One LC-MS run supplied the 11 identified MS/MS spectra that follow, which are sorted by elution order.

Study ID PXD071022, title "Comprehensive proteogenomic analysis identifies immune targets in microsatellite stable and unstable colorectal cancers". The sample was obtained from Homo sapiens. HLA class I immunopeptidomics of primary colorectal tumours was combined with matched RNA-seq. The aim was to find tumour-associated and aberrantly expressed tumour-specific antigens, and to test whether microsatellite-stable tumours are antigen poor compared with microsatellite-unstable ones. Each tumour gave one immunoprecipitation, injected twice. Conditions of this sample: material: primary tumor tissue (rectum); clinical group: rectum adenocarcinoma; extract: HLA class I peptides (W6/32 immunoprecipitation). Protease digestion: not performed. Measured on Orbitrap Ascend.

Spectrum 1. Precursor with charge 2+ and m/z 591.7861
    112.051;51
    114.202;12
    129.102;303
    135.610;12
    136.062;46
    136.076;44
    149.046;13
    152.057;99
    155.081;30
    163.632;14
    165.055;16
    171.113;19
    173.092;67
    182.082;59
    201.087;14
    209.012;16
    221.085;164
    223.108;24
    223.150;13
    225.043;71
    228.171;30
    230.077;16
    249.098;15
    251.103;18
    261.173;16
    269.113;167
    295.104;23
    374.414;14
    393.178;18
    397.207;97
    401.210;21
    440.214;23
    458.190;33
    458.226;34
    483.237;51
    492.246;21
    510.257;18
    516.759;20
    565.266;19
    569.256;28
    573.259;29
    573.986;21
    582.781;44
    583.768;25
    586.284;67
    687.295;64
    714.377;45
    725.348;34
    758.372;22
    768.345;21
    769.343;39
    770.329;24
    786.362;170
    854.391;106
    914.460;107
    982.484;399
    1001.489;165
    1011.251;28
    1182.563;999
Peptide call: AEKEDNVKSY
Confidence: 0.99
Fragment matches: 182.08 is y1, 269.11 is y2, 397.21 is y3, 725.35 is y6, 854.39 is y7, 982.48 is y8, 201.09 is b2, 458.23 is b4, 687.30 is b6, 786.36 is b7, 914.46 is b8, 1001.49 is b9, 251.10 is y2-18, 483.24 is y8-17^2, 440.21 is b4-18, 769.34 is b7-17, 492.25 is b9-18^2, 173.09 is a2, 758.37 is a7, 582.78 is prec-18^2, 1182.56 is prec, 228.17 is int(VK), 230.08 is int(DN), 458.19 is int(EDNV), 136.08 is immonium Y

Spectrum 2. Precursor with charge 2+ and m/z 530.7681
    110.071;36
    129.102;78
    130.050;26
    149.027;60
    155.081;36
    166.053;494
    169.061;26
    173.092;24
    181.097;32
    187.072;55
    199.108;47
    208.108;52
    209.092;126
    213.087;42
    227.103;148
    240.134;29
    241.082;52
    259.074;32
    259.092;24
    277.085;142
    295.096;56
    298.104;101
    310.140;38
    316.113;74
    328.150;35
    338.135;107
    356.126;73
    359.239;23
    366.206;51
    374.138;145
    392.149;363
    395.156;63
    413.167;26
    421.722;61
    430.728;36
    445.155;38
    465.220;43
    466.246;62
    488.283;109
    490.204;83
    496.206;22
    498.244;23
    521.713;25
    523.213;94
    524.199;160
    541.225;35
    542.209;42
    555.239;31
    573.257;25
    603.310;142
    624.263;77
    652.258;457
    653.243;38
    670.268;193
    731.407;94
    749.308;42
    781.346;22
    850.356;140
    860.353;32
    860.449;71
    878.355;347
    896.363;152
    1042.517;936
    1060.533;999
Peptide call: EAEKDERAL
Confidence: 0.90
Fragment matches: 359.24 is y3, 488.28 is y4, 603.31 is y5, 731.41 is y6, 366.21 is y6^2, 860.45 is y7, 430.73 is y7^2, 466.25 is y8^2, 573.26 is b5, 465.22 is b8^2, 421.72 is y7-18^2, 555.24 is b5-18, 173.09 is a2, 1060.53 is prec

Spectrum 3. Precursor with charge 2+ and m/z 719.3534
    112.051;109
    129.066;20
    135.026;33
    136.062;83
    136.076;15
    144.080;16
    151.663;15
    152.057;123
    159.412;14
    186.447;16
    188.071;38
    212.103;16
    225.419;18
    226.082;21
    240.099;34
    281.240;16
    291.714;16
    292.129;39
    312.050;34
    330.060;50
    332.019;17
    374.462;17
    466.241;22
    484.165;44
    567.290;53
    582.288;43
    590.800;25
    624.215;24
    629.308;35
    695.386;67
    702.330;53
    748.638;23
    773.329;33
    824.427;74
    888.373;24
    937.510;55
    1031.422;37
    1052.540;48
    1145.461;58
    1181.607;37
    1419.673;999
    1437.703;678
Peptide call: QEQDLEKTRQY
Confidence: 0.99
Fragment matches: 466.24 is y3, 567.29 is y4, 695.39 is y5, 824.43 is y6, 937.51 is y7, 1052.54 is y8, 590.80 is y9^2, 292.13 is y2-18, 582.29 is y9-17^2, 240.10 is b2-18, 484.17 is b4-17, 1437.70 is prec, 136.08 is immonium Y

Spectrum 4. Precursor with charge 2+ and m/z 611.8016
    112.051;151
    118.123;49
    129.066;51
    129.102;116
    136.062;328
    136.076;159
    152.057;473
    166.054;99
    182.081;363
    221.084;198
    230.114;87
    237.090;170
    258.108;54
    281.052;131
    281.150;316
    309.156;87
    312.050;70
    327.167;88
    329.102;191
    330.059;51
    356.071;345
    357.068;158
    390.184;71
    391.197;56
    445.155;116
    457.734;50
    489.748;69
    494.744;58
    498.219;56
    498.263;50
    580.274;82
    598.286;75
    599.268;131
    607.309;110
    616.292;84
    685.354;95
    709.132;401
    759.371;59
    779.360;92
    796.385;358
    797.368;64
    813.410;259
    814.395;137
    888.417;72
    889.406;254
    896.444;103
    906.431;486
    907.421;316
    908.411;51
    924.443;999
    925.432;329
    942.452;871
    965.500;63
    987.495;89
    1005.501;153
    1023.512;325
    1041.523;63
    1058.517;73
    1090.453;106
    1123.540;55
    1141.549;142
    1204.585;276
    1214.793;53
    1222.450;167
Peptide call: QEKETPTQVY
Confidence: 0.99
Fragment matches: 182.08 is y1, 281.15 is y2, 607.31 is y5, 965.50 is y8, 258.11 is b2, 616.29 is b5, 814.40 is b7, 942.45 is b8, 1041.52 is b9, 391.20 is y3-18, 498.22 is b4-17, 598.29 is b5-18, 599.27 is b5-17, 796.39 is b7-18, 797.37 is b7-17, 924.44 is b8-18, 925.43 is b8-17, 1023.51 is b9-18, 230.11 is a2, 309.16 is int(PTQ-18), 327.17 is int(PTQ), 136.08 is immonium Y

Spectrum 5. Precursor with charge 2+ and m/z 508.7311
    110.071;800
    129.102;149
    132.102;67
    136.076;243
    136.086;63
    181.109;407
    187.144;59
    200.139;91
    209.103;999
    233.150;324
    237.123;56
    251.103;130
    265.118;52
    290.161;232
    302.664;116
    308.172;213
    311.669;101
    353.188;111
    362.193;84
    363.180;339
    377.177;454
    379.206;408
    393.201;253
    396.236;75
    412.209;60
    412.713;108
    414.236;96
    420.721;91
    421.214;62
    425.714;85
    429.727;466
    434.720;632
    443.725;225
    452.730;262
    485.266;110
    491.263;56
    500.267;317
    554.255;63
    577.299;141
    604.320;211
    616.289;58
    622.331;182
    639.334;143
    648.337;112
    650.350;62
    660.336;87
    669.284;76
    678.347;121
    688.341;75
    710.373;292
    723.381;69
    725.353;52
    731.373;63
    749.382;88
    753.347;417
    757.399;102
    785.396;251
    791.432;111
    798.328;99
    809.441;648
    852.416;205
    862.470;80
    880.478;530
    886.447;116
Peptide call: HSTEVDESL
Confidence: 0.90
Fragment matches: 132.10 is y1, 554.26 is b5, 669.28 is b6, 798.33 is b7, 110.07 is immonium H

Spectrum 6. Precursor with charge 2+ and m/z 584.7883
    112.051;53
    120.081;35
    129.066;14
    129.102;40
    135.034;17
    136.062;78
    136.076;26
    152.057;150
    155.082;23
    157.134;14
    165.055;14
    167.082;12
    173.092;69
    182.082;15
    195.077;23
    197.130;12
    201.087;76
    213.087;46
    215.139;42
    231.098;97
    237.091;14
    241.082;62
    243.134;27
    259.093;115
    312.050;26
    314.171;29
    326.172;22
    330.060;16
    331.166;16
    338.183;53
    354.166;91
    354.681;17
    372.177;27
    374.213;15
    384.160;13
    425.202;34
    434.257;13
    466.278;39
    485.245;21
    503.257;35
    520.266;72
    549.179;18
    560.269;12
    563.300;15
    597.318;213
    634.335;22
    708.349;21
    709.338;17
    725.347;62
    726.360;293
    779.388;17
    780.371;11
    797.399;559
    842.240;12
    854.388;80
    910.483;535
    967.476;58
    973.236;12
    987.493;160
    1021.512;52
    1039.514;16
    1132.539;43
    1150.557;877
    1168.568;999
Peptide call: EELAEMKRY
Confidence: 0.99
Fragment matches: 182.08 is y1, 338.18 is y2, 466.28 is y3, 597.32 is y4, 726.36 is y5, 797.40 is y6, 910.48 is y7, 520.27 is y8^2, 259.09 is b2, 372.18 is b3, 987.49 is b8, 708.35 is y5-18, 709.34 is y5-17, 354.68 is y5-18^2, 779.39 is y6-18, 780.37 is y6-17, 1021.51 is y8-18, 241.08 is b2-18, 354.17 is b3-18, 425.20 is b4-18, 485.25 is b8-18^2, 231.10 is a2, 1168.57 is prec, 173.09 is int(AE-28), 201.09 is int(AE), 215.14 is int(EL-28), 243.13 is int(EL), 314.17 is int(ELA), 136.08 is immonium Y

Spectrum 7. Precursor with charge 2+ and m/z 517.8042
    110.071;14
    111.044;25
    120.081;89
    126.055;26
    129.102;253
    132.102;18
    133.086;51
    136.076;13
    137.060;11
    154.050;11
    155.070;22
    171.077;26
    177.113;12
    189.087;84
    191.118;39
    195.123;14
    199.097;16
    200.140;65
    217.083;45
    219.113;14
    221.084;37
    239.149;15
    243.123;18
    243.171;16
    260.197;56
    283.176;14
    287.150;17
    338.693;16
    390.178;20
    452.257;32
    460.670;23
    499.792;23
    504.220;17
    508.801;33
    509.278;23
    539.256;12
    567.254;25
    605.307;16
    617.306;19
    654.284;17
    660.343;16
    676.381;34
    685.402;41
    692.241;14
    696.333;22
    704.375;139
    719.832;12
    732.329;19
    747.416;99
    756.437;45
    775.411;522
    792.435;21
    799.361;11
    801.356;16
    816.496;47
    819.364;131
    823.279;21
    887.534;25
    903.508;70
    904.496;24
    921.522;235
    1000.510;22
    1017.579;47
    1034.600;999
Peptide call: FAERTVAKL
Confidence: 0.99
Fragment matches: 132.10 is y1, 260.20 is y2, 816.50 is y7, 887.53 is y8, 219.11 is b2, 605.31 is b5, 704.38 is b6, 775.41 is b7, 903.51 is b8, 452.26 is b8^2, 243.17 is y2-17, 191.12 is a2, 676.38 is a6, 747.42 is a7, 508.80 is prec-18^2, 1034.60 is prec, 120.08 is immonium F
Probable co-eluting peptide: SESDLNHSF [z=2] - 217.08 is b2, 390.18 is y3, 504.22 is y4, 617.31 is y5, 732.33 is y6, 819.36 is y7

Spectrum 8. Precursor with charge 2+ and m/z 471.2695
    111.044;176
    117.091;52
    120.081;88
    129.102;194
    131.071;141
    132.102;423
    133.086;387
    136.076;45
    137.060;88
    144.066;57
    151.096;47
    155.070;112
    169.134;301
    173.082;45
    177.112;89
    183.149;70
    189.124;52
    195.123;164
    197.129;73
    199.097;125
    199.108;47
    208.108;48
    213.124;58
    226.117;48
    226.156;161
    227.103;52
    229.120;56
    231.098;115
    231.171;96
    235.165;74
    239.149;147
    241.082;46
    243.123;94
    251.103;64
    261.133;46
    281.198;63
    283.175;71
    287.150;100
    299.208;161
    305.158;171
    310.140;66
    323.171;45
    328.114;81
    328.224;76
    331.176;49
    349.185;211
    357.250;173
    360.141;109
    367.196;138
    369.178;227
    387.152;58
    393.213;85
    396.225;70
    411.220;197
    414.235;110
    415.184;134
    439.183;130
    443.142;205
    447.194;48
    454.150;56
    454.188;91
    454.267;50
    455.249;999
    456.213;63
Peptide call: KAVDAEPVL
Confidence: 0.90
Fragment matches: 132.10 is y1, 231.17 is y2, 328.22 is y3, 299.21 is b3, 414.24 is b4, 281.20 is b3-18, 396.23 is b4-18, 199.11 is b4-17^2

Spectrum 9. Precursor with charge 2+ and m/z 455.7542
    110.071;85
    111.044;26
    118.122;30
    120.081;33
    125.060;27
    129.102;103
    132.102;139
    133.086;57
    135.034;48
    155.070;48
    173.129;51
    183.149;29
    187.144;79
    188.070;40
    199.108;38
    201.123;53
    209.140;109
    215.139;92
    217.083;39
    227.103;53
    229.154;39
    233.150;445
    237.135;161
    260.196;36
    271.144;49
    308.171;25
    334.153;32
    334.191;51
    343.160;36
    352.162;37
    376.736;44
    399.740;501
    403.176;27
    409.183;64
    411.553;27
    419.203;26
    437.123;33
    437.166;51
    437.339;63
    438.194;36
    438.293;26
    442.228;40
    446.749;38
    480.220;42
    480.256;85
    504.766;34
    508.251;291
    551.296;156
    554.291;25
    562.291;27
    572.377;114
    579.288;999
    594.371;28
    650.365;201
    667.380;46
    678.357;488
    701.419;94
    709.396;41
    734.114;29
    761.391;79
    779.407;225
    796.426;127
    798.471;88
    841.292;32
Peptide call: HVDGVAVTL
Confidence: 0.99
Fragment matches: 132.10 is y1, 233.15 is y2, 237.14 is b2, 352.16 is b3, 409.18 is b4, 508.25 is b5, 579.29 is b6, 678.36 is b7, 779.41 is b8, 215.14 is y2-18, 334.15 is b3-18, 761.39 is b8-18, 209.14 is a2, 480.26 is a5, 551.30 is a6, 650.37 is a7, 446.75 is prec-18^2, 173.13 is int(VT-28), 201.12 is int(VT), 343.16 is int(DGVA), 110.07 is immonium H

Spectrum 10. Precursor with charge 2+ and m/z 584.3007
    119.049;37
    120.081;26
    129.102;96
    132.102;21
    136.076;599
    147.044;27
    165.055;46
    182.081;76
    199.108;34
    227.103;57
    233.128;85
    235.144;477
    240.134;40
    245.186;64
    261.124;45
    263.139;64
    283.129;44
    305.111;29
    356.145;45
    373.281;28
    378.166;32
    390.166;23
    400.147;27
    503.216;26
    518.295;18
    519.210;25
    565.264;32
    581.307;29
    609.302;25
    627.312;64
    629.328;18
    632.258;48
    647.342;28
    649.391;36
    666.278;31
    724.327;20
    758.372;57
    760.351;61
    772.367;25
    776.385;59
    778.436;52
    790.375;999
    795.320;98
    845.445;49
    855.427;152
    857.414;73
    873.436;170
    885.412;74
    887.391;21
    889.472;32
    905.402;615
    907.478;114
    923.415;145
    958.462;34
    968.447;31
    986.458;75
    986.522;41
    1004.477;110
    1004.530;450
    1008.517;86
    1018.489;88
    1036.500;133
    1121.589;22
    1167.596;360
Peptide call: YPEEFEKLL
Confidence: 0.99
Fragment matches: 132.10 is y1, 245.19 is y2, 373.28 is y3, 649.39 is y5, 778.44 is y6, 907.48 is y7, 1004.53 is y8, 261.12 is b2, 390.17 is b3, 519.21 is b4, 666.28 is b5, 795.32 is b6, 923.42 is b7, 1036.50 is b8, 889.47 is y7-18, 986.52 is y8-18, 905.40 is b7-18, 1018.49 is b8-18, 233.13 is a2, 1167.60 is prec, 199.11 is int(PE-28), 227.10 is int(PE), 356.15 is int(PEE), 503.22 is int(PEEF), 518.30 is int(FEKL), 632.26 is int(PEEFE), 760.35 is int(PEEFEK), 120.08 is immonium F, 136.08 is immonium Y

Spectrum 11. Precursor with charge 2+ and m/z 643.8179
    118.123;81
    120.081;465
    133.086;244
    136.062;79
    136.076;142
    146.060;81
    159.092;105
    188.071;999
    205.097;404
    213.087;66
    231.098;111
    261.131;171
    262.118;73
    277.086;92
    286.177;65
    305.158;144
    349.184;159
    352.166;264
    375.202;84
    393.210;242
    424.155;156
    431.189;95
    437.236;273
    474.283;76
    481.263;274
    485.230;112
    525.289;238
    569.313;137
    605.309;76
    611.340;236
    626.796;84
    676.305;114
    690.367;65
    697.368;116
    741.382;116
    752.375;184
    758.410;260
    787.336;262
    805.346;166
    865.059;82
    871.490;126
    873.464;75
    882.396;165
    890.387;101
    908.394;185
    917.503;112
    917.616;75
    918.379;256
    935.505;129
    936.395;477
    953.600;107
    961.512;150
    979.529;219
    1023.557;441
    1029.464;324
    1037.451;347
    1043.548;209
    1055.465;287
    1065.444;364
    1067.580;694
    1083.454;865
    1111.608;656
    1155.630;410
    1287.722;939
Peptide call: NEGDLFHRLW
Confidence: 0.90
Fragment matches: 205.10 is y1, 474.28 is y3, 611.34 is y4, 758.41 is y5, 871.49 is y6, 1043.55 is y8, 485.23 is b8^2, 741.38 is y5-17, 120.08 is immonium F, 159.09 is immonium W